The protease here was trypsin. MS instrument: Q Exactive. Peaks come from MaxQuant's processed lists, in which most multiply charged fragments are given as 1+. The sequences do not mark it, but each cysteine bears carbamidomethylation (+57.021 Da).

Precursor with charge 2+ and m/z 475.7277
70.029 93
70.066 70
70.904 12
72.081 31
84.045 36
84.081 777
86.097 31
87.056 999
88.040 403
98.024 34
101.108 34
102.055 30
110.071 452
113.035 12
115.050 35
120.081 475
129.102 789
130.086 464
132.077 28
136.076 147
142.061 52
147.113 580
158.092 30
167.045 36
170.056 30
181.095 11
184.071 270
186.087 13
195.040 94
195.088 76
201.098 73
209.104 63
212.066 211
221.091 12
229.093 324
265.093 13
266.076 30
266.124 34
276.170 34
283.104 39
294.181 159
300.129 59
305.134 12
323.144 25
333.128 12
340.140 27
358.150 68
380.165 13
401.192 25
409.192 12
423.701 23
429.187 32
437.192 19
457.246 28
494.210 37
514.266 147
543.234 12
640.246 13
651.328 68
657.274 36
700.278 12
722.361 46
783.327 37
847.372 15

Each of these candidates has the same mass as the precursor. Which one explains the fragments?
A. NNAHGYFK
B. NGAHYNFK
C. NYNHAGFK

It is A, NNAHGYFK. Matching the b and y ions to the spectrum gives 11 for A, 5 for B and 3 for C.

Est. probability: 0.99
Marked peaks: {"147.113": "y1", "294.181": "y2", "457.246": "y3", "514.266": "y4", "651.328": "y5", "722.361": "y6", "229.093": "b2", "300.129": "b3", "437.192": "b4", "494.210": "b5", "657.274": "b6", "129.102": "y1-H2O", "130.086": "y1-NH3", "276.170": "y2-H2O", "212.066": "b2-NH3", "283.104": "b3-NH3", "640.246": "b6-NH3", "87.056": "a1", "201.098": "a2", "409.192": "a4", "158.092": "internal NA-CO", "186.087": "internal NA", "195.088": "internal HG", "209.104": "internal AH", "221.091": "internal GY", "266.124": "internal AHG", "323.144": "internal NAH", "358.150": "internal HGY", "380.165": "internal NAHG", "429.187": "internal AHGY", "84.081": "immonium K-NH3", "101.108": "immonium K", "110.071": "immonium H", "120.081": "immonium F", "136.076": "immonium Y"}